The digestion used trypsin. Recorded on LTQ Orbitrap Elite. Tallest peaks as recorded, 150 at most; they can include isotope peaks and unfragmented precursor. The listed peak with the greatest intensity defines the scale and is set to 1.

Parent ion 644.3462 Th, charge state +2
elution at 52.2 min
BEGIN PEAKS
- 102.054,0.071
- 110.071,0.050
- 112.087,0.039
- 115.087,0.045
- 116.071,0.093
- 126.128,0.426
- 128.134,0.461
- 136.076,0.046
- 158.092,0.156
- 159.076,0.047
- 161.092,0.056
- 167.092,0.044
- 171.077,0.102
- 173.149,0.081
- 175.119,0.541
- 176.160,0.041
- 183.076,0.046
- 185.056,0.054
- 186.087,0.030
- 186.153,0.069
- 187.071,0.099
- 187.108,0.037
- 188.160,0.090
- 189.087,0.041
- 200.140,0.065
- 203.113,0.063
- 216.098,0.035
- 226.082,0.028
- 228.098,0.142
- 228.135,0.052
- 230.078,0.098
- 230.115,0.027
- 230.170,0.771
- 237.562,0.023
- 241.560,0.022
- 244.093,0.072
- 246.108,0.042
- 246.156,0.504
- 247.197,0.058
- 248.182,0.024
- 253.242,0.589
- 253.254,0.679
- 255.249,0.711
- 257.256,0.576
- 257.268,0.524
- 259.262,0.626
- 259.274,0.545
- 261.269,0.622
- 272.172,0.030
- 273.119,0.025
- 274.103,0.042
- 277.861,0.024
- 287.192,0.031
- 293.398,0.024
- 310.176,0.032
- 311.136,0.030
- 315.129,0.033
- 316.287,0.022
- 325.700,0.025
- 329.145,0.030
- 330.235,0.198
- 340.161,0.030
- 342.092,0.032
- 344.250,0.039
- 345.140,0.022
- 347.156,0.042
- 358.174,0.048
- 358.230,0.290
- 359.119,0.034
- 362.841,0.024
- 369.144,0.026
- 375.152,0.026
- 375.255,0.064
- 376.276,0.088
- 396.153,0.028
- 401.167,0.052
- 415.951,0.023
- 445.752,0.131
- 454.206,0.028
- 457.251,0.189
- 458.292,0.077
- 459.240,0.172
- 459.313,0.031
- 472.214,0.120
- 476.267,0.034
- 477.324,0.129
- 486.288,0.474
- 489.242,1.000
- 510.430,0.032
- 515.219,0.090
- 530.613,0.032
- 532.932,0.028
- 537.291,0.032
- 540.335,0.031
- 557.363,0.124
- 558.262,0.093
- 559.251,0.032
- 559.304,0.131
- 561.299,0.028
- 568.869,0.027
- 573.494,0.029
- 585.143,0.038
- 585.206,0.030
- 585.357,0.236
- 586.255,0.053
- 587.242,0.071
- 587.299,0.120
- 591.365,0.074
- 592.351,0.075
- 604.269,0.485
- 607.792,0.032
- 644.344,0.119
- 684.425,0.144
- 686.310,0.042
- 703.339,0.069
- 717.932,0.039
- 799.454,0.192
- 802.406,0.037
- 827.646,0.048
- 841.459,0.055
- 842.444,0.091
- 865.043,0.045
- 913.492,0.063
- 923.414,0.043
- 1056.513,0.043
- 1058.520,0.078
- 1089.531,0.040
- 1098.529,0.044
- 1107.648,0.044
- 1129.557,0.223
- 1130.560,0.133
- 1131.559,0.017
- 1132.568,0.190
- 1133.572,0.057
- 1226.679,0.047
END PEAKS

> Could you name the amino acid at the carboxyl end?
The residue is arginine (R).

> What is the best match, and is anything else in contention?
1. [TMT6plex]-QQVVN[Deamidated]NEAR - 99%

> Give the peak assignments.
102.054 imm(E), 112.087 imm(R-17), 126.128 reporter, 128.134 reporter, 158.092 y1-17, 175.119 y1, 230.170 tag ion, 246.156 y2, 315.129 int. NEA, 329.145 int. VN[Deamidated]N, 330.235 a1, 358.174 y3-17, 358.230 b1, 359.119 int. N[Deamidated]NE, 458.292 a2, 472.214 y4-17, 486.288 b2, 489.242 y4, 557.363 a3, 585.357 b3, 586.255 y5-18, 587.242 y5-17, 604.269 y5, 644.344 precursor^2, 684.425 b4, 686.310 y6-17, 703.339 y6, 799.454 b5, 802.406 y7, 913.492 b6